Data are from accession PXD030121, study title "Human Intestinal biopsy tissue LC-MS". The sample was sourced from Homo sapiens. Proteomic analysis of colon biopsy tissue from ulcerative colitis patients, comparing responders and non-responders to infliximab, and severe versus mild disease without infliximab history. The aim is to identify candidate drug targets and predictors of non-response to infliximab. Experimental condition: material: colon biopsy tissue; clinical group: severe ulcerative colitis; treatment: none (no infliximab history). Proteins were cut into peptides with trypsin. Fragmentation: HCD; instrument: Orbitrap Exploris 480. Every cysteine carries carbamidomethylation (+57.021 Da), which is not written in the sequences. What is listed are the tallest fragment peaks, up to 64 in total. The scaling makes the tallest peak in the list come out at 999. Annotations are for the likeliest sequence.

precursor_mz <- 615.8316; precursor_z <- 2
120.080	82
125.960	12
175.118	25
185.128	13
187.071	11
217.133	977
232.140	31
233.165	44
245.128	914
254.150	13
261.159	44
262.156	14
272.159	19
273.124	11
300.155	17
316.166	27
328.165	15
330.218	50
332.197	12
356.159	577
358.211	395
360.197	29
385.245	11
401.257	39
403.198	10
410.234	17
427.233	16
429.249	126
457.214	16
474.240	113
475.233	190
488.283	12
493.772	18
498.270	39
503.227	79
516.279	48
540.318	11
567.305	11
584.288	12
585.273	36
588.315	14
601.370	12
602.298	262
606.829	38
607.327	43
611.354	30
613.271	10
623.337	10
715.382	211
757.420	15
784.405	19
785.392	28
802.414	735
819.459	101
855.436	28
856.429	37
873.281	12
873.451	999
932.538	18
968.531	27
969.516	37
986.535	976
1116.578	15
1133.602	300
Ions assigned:
175.118: y(1)
232.140: y(2)
360.197: y(3)
474.240: y(4)
602.298: y(5)
715.382: y(6)
802.414: y(7)
873.451: y(8)
986.535: y(9)
493.772: y(9)++
1133.602: y(10)
567.305: y(10)++
245.128: b(2)
358.211: b(3)
429.249: b(4)
516.279: b(5)
757.420: b(7)
457.214: y(4)-NH3
585.273: y(5)-NH3
784.405: y(7)-H2O
785.392: y(7)-NH3
855.436: y(8)-H2O
856.429: y(8)-NH3
968.531: y(9)-H2O
969.516: y(9)-NH3
1116.578: y(10)-NH3
498.270: b(5)-H2O
611.354: b(6)-H2O
217.133: a(2)
330.218: a(3)
488.283: a(5)
606.829: precursor-H2O++
185.128: LA internal
233.165: FL-CO internal
254.150: LAS-H2O internal
261.159: FL internal
272.159: LAS internal
332.197: FLA internal
385.245: LASI internal
120.080: Imm-F
607.327: precursor-H2O++ 13C
Candidates: {"PFLASIQNQGR": "99%"}
Modified residues: none
Molecular formula: C54H87N17O16
Theoretical neutral mass: 1229.6517 Da
Intensity explained: 85%
Bond coverage: 10 of 10
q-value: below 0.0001
Peptide ends: one end was not made by the enzyme